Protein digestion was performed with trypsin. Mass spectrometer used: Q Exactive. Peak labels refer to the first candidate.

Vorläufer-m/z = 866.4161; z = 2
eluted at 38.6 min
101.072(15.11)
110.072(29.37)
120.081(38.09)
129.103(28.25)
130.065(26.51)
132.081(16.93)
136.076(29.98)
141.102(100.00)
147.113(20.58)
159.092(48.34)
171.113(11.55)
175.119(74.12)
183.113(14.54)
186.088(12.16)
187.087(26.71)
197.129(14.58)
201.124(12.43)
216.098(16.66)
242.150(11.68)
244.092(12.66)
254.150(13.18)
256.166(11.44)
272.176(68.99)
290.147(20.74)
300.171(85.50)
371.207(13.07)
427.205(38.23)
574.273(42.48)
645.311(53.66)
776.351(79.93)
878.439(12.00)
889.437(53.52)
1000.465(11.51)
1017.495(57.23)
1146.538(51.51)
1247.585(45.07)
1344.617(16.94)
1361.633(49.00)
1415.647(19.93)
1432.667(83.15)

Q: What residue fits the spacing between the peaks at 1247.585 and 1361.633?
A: The distance between the peaks is 114.048, which fits the residue mass of asparagine (N), 114.043.

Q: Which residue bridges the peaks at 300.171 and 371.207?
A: A difference of 71.036 is observed; it matches alanine (A), residue mass 71.037.

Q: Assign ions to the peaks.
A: 300.171 (b(2)), 1432.667 (y(12)), 776.351 (y(6)), 175.119 (y(1)), 272.176 (a(2)), 1017.495 (y(8)), 645.311 (y(5)), 889.437 (y(7)), 1146.538 (y(9)), 1361.633 (y(11)), 159.092 (imm W), 1247.585 (y(10)), 574.273 (y(4)), 427.205 (y(3)), 120.081 (imm F), 110.072 (imm H), 290.147 (y(2)), 1415.647 (y(12)-NH3), 216.098 (internal NT), 101.072 (imm Q), 371.207 (b(3)), 186.088 (internal AN), 242.150 (internal QI), 1000.465 (y(8)-NH3)

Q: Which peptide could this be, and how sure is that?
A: LWANTEQIMAFHDR (very strong, 99%)